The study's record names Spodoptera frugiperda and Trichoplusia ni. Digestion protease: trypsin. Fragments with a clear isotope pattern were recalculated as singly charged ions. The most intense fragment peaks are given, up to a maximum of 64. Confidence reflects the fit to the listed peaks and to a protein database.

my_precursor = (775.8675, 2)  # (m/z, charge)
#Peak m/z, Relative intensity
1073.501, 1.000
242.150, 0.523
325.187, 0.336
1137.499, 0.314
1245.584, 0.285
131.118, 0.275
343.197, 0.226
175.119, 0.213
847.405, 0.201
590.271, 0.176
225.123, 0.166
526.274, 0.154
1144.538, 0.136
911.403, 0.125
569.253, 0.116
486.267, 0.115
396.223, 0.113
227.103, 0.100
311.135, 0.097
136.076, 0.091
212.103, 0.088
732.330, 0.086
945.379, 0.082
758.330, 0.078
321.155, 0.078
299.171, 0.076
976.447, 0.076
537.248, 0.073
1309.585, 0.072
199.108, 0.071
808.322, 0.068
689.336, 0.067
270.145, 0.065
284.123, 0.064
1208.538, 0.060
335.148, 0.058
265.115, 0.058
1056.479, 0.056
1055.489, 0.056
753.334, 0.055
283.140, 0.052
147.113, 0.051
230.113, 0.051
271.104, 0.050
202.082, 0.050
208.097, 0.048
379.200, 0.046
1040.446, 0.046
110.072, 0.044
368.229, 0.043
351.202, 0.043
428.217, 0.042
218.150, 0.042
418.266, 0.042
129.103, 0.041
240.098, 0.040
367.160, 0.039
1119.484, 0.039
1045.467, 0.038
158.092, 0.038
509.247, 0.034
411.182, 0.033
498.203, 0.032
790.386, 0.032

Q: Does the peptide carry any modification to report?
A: Yes, the peptide bears oxidation on M13.

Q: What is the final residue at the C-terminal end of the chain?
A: It is arginine (R).

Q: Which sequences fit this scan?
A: LQTAPEGTYPNGM(ox)R
Estimated confidence: 99%

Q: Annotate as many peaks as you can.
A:
175.119: y1 +R
590.271: y5
753.334: y6 +Y
911.403: y8 +GT
1040.446: y9 +E
1137.499: y10 +P
569.253: y10^2
1208.538: y11 +A
1309.585: y12 +T
242.150: b2 +LQ
343.197: b3 +T
158.092: y1-NH3
526.274: y5-CH4SO
689.336: y6-CH4SO
790.386: y7-CH4SO
847.405: y8-CH4SO
976.447: y9-CH4SO
1073.501: y10-CH4SO
1119.484: y10-H2O
1144.538: y11-CH4SO
1245.584: y12-CH4SO
225.123: b2-NH3
325.187: b3-H2O
396.223: b4-H2O
270.145: TAP internal
284.123: PEG internal
136.076: Imm-Y